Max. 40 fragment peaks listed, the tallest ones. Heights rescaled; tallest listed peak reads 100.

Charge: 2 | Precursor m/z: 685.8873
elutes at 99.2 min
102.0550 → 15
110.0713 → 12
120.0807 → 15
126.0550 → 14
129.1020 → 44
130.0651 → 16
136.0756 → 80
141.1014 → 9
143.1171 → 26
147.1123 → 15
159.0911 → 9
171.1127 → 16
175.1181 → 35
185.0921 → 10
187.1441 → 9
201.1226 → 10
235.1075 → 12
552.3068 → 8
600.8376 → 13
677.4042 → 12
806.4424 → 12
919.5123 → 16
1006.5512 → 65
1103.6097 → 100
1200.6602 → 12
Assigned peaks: 175.12 (y1); 677.40 (y5); 806.44 (y6); 919.51 (y7); 1006.55 (y8); 1103.61 (y9); 552.31 (y9^2); 1200.66 (y10); 600.84 (y10^2); 171.11 (b2); 143.12 (a2); 185.09 (internal-PS); 201.12 (internal-SL); 102.06 (imm E); 120.08 (imm F)
Rank 1: VAPPSLEELFLR
How sure: confident
Modified residues: none
Formula: C64H103N15O18
Matched intensity: 62%
Cleavages seen: 7 of 11
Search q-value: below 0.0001

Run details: The sample comes from Microbacterium sp. The sample: strain: HG3. Proteolysis was carried out with trypsin. Data were collected on Q Exactive HF.